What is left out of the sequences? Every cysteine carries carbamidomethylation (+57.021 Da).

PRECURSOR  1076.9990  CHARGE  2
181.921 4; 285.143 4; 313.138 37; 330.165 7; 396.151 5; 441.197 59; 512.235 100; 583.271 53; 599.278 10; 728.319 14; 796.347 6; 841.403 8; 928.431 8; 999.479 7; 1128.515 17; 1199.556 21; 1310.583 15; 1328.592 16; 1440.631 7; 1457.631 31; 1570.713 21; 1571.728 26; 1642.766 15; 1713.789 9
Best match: SELQ(-17.03)AALEEAEASLEHEEGK - 0.70; else none of these - 0.30
Precursor neutral mass: 2151.983 Da
Ion assignments:
- 512.235: b5
- 441.197: b4
- 583.271: b6
- 1457.631: y13
- 1571.728: y14 M+1
- 1570.713: y14
- 1199.556: y11
- 1128.515: y10
- 1328.592: y12
- 1310.583: y12-H2O
- 728.319: y6
- 599.278: y5
- 841.403: y7
- 928.431: y8
- 999.479: y9
- 330.165: b3
- 396.151: internal EHE

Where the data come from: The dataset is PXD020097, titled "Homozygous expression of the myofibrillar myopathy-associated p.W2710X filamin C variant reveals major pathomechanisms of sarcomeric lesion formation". organism=Mus musculus. Sample details: material: soleus muscle fiber sarcoplasm, laser-microdissected; extract: tryptic digest. Proteolytic enzyme: trypsin. Instrument of acquisition: Q Exactive.